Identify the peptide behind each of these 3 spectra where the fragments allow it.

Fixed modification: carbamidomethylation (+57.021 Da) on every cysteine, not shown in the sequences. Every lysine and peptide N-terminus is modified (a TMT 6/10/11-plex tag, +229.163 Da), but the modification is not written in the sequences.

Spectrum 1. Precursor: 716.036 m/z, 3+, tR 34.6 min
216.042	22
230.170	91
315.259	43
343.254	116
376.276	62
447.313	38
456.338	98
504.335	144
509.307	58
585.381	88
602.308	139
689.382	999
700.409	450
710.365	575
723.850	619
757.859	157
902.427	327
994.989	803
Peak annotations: y1 +K at 376.276; y2 +A at 447.313; y3 +G at 504.335; y8^2 at 602.308; y10^2 +NE at 723.850; y13^2 +IED at 902.427; b1 +L at 343.254; b2 +I at 456.338; b3 +E at 585.381; b4 +D at 700.409; b10^2 at 757.859; a1 at 315.259; p-NH3^3 at 710.365; Y(ph) immonium at 216.042; whole tag at 230.170
Sequence: LIEDNEY(+79.97)TARQGAK - secure
Backbone bonds with an ion: 9 of 13
Measured neutral mass: 2145.086 Da

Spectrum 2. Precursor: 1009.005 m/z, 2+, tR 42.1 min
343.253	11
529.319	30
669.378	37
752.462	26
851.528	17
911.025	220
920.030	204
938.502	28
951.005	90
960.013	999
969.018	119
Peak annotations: y4 at 752.462; y5 +V at 851.528; b1 +I at 343.253; b3 +GE at 529.319; b5-H3PO4 at 669.378; p-H3PO4^2 at 960.013
Sequence: IGEGT(+79.97)Y(+79.97)GVVYKGR - probable
Backbone bonds with an ion: 4 of 12
Measured neutral mass: 2015.995 Da

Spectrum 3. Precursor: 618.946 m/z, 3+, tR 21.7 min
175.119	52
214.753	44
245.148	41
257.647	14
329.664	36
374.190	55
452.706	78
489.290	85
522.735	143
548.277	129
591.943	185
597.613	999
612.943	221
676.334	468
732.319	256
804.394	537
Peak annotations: y1 +R at 175.119; y4 +GTR at 489.290; y4^2 at 245.148; y5 +Y(+79.97) at 732.319; y7^2 +TA at 452.706; b3 +CAS at 548.277; b4 +Q at 676.334; b6 +AG at 804.394; p-CH4SO^3 at 597.613; p-H2O^3 at 612.943
Sequence: CASQAGM(+15.99)TAY(+79.97)GTRR - favoured
Measured neutral mass: 1853.816 Da

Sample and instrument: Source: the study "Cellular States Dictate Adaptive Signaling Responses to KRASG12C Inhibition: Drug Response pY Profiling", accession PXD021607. The sample was taken from Homo sapiens. Protease used: trypsin. MS instrument: Q Exactive.